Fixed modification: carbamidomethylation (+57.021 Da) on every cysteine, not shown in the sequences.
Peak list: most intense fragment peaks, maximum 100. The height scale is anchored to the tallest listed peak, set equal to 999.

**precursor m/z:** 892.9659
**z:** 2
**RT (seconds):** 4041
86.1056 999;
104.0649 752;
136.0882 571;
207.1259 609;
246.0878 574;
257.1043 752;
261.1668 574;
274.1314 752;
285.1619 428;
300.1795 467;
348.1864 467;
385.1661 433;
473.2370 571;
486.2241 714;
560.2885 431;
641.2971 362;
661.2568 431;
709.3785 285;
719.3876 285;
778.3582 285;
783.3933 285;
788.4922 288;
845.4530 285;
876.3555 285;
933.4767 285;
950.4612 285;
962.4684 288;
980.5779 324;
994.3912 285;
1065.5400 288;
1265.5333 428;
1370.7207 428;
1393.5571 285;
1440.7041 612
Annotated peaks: 246.0878 (b2), 980.5779 (y8), 1065.5400 (b9), 1440.7041 (b12)
Suggested sequence: MNVANFQFLFDLGLR
Reliability: fairly high, 90%
Formula: C83H125N21O21S | Cleavages seen: 4 of 14 | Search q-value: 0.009 | Protein match: Outer membrane beta-barrel protein (RGC63_08430, A0AAW9KE35) | Order not shown by the fragments: M1-N2, V3-Q7, F8-L9, F10-L12, G13-R15

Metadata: Sample conditions: organism: Helicobacter pylori. Proteins were proteolysed with trypsin.